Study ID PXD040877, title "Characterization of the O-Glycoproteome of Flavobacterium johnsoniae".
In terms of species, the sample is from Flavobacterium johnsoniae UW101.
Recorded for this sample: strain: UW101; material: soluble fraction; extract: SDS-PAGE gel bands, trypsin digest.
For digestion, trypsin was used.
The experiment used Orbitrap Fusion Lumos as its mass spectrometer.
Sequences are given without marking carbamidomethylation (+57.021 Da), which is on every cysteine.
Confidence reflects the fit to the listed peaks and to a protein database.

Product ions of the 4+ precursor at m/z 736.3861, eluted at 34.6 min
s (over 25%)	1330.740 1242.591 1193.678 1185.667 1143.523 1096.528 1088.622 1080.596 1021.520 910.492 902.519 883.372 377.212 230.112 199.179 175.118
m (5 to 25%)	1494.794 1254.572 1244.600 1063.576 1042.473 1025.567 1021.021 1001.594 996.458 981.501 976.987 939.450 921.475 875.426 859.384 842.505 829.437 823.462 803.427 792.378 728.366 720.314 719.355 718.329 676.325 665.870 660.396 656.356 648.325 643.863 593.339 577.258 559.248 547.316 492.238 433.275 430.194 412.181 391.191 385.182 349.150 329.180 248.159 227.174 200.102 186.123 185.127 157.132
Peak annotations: a2 = 199.18 | b2 = 227.17 | int(LNT) = 329.18 | int(NAY) = 349.15 | int(AQNA) = 385.18 | y4 = 433.28 | int(YLNT) = 492.24 | y5 = 547.32 | b6 = 656.36 | y6 = 660.40 | y12++ = 665.87 | b7 = 803.43 | y7 = 823.46 | b15++ = 875.43 | y8 = 910.49 | y16++ = 921.48 | y17-NH3++ = 976.99 | y18++ = 1021.02 | y18++ 13C = 1021.52 | y10-NH3 = 1063.58 | y10 = 1080.60 | y11 = 1193.68 | y12 = 1330.74
Best candidate: IIEGKDFVAQNAYYHLGLSYLNTGKK
Estimated confidence: 0.99
Modified residues: none
Formula: C136H208N34O39
Theoretical neutral mass: 2941.5338 Da
Cleavages seen: 13 of 25
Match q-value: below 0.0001
Source protein: Tetratricopeptide TPR_2 repeat protein (Fjoh_2246, A5FHQ3)
Position in protein: 305-330
Protein's organism: Flavobacterium johnsoniae
Observed mass: 2941.515 Da
Probable second peptide in the scan: LATPSVGGTINIVTK, 2+, precursor 735.93. Ions: b2 = 185.13 | y2 = 248.16 | y9 = 902.52 | y10 = 1001.59 | y11 = 1088.62 | y12 = 1185.67